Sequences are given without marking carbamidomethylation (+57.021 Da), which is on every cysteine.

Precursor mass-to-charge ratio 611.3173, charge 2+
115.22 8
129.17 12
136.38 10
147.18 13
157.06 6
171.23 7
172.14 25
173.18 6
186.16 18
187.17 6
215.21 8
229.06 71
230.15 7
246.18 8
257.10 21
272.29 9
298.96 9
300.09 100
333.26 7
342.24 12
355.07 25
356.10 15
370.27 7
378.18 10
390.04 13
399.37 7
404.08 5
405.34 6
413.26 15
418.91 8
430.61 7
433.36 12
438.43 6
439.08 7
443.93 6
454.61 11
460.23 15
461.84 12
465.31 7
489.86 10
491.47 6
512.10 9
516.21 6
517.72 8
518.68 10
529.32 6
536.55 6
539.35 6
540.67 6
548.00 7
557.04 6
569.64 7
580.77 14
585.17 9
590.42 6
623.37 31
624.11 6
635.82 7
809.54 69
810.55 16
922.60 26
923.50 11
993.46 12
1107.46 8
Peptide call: (carb)-AGGAIWYDVVK [90%]
Mods: carbamylation on the N-terminus; Elemental formula: C57H84N14O16; Calculated mass: 1220.6190 Da
Peak assignments:
ion	m/z
b1	115.22
y1-H2O	129.17
y1	147.18
b2	172.14
b3	229.06
y2	246.18
a4	272.29
b4	300.09
y6^2	405.34
b5	413.26
y4	460.23
y7^2	461.84
y5	623.37
y6	809.54
y6 isotope	810.55
y7	922.60
y7 isotope	923.50
y8	993.46
y10	1107.46

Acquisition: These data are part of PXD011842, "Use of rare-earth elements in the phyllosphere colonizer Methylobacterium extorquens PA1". Organism: Methylorubrum extorquens PA1. Recorded for this sample: strain: PA1; material: bacterial cells. Digestion of the proteins employed trypsin. Peptides were fragmented with HCD and the spectra were recorded on Orbitrap Fusion. Fragments were measured at unit resolution, so match them within 0.5 m/z.